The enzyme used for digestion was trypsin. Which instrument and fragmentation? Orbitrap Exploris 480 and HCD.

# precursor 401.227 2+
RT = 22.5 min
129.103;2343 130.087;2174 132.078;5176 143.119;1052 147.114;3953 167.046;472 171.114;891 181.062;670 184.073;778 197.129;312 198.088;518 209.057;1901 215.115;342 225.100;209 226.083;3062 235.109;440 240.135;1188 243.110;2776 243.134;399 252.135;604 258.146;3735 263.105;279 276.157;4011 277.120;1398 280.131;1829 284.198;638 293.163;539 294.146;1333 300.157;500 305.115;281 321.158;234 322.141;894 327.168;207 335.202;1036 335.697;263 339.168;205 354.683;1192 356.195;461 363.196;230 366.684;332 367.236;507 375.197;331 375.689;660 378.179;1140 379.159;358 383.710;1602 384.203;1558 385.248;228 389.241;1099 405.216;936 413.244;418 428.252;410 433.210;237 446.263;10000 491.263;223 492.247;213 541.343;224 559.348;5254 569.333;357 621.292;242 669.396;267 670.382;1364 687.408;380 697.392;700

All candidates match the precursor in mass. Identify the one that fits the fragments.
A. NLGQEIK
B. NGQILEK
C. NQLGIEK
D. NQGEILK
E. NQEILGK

The peptide is NQLGIEK (C).

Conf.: confident
Assigned peaks: {"147.114": "y1", "276.157": "y2", "389.241": "y3", "446.263": "y4", "559.348": "y5", "687.408": "y6", "243.110": "b2", "356.195": "b3", "129.103": "y1-H2O", "130.087": "y1-NH3", "258.146": "y2-H2O", "428.252": "y4-H2O", "541.343": "y5-H2O", "669.396": "y6-H2O", "670.382": "y6-NH3", "335.202": "y6-H2O++", "335.697": "y6-NH3++", "225.100": "b2-H2O", "226.083": "b2-NH3", "339.168": "b3-NH3", "215.115": "a2", "143.119": "int. LG-CO", "171.114": "int. LG", "243.134": "int. IE", "284.198": "int. LGI", "300.157": "int. GIE", "413.244": "int. LGIE"}